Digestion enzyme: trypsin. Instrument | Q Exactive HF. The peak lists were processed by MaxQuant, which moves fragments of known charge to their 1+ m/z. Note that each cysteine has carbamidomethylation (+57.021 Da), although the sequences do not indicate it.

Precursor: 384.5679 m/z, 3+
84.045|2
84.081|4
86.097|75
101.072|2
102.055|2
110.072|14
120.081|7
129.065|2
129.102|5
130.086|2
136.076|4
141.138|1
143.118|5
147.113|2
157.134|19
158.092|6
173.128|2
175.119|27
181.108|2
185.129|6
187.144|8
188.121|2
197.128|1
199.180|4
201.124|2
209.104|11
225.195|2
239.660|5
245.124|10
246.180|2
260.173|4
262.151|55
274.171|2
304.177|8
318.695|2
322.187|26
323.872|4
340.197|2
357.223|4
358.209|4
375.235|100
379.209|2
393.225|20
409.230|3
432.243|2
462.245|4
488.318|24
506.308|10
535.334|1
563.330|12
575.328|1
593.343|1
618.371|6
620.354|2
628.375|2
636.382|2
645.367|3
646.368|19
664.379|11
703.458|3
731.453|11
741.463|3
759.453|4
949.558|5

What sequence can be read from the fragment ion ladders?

Precursor neutral mass is 1150.682 Da (m/z 384.5679, charge state 3+).

The y series goes from the C-terminus, and its starting value is water plus a proton (19.018):
y1 175.119: +156.101 = R
y2 262.151: +87.032 = S
y3 375.235: +113.084 = L/I
y4 488.318: +113.083 = L/I
The whole peptide (MH+) lies 663.37 above the last y ion, matching a stretch that the mass alone does not identify

The b series goes from the N-terminus, and its starting value is a proton (1.007):
b2 185.129: +184.122 = a mass that would fit A + L/I
b3 322.187: +137.058 = H
b4 393.225: +71.038 = A
b5 506.308: +113.083 = L/I
b6 563.330: +57.022 = G
b7 664.379: +101.049 = T

Partial sequence: {184.122}HALGTLLSR. L is written for L/I.

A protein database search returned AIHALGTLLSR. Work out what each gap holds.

The gap of 184.122 is AI, calculated 184.121.
Calculated mass 1150.682 Da; observed 1150.682 Da.

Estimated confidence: secure
Matched peaks: 175.119 is y1, 262.151 is y2, 375.235 is y3, 188.121 is y3^2, 488.318 is y4, 185.129 is b2, 322.187 is b3, 393.225 is b4, 506.308 is b5, 563.330 is b6, 664.379 is b7, 158.092 is y1-17, 245.124 is y2-17, 357.223 is y3-18, 358.209 is y3-17, 628.375 is y6-18, 741.463 is y7-18, 949.558 is y9-18, 304.177 is b3-18, 646.368 is b7-18, 759.453 is b8-18, 157.134 is a2, 535.334 is a6, 636.382 is a7, 173.128 is internal-LS-28, 181.108 is internal-HA-28, 201.124 is internal-LS, 209.104 is internal-HA, 379.209 is internal-HALG, 86.097 is imm. L/I, 110.072 is imm. H